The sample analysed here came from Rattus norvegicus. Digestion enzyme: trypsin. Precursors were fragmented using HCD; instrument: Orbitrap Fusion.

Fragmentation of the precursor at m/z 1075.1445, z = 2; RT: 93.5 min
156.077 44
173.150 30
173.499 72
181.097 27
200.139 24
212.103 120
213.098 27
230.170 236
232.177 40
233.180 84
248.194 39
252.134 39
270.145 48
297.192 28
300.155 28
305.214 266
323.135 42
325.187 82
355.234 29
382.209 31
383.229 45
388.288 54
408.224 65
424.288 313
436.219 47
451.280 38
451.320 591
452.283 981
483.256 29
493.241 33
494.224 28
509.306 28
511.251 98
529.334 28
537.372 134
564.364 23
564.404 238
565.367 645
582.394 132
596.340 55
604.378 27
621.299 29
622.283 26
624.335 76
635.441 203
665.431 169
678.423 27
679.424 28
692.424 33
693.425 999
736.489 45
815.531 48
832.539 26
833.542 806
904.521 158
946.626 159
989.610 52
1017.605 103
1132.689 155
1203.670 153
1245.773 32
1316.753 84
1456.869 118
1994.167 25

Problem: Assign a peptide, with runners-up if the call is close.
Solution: (tmtpro)-FIQPNIGELPTALK(tmtpro), 0.99

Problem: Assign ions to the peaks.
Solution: int(PN) = 212.103, int(PTA-H2O) = 252.134, int(PTA) = 270.145, int(IGE) = 300.155, cleaved tag = 305.214, int(PNI) = 325.187, int(PNIG) = 382.209, int(LPTA) = 383.229, a1 = 424.288, y1 = 451.320, b1 = 452.283, int(PNIGE) = 511.251, y7-H2O^2+ = 529.334, a2 = 537.372, y2 = 564.404, b2 = 565.367, int(PNIGEL) = 624.335, y3 = 635.441, a3 = 665.431, b3 = 693.425, y4 = 736.489, y5-H2O = 815.531, y5 = 833.542, b5 = 904.521, y6 = 946.626, a6 = 989.610, b6 = 1017.605, y8 = 1132.689, b8 = 1203.670, y9 = 1245.773, b9 = 1316.753, y11 = 1456.869